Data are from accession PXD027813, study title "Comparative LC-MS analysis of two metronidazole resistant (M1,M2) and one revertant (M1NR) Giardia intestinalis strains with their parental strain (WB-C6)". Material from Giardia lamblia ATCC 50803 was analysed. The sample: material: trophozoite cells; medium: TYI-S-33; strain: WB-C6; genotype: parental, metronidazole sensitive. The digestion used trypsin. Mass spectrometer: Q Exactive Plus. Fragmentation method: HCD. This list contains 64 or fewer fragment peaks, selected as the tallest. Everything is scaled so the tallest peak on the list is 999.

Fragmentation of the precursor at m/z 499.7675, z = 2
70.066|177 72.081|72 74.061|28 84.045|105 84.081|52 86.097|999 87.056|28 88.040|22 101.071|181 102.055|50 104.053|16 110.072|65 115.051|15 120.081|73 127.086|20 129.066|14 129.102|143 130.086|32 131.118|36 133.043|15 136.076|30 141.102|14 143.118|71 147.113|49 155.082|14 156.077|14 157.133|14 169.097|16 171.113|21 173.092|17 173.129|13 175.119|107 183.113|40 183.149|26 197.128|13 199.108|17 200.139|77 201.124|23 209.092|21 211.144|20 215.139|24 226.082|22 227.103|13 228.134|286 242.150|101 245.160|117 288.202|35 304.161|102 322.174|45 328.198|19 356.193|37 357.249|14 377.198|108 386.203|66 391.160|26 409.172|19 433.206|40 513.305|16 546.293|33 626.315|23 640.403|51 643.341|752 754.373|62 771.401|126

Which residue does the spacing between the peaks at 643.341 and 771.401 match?
Spacing 128.060 -> glutamine (Q), residue mass 128.059.

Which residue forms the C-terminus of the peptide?
It is arginine (R).

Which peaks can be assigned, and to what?
70.066: imm. P; 84.045: imm. E-H2O; 86.097: imm. L/I; 87.056: a2; 101.071: imm. Q; 102.055: imm. E; 115.051: b2; 143.118: GL-CO internal; 171.113: GL internal; 175.119: y1; 183.149: PL-CO internal; 200.139: a3; 211.144: PL internal; 228.134: b3; 242.150: LQ internal; 304.161: y2; 322.174: y5++; 328.198: a4; 356.193: b4; 377.198: y6-H2O++; 386.203: y6++; 433.206: y3; 546.293: y4; 626.315: y5-NH3; 643.341: y5; 754.373: y6-NH3; 771.401: y6

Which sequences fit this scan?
{"GGLQPLEER": "very strong, 99%"}

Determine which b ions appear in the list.
b2, b3 and b4.